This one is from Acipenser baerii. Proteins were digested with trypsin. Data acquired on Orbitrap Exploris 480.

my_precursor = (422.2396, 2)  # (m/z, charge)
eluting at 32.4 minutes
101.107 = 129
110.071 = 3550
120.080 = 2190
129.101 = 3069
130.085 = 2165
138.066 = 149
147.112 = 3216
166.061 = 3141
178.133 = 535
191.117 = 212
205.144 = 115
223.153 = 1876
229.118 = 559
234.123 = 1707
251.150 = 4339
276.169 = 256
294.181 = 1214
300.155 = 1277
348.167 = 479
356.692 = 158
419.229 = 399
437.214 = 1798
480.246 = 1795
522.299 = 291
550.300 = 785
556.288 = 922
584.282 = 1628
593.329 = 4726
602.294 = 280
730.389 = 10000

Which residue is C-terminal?
K, that is, lysine.

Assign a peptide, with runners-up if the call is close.
1. HLGEFLK: high, 90%

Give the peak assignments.
593.329 y5, 251.150 b2, 110.071 imm H, 147.112 y1, 129.101 y1-H2O, 120.080 imm F, 130.085 y1-NH3, 223.153 a2, 437.214 b4, 584.282 b5, 300.155 int LGE, 556.288 a5, 101.107 imm K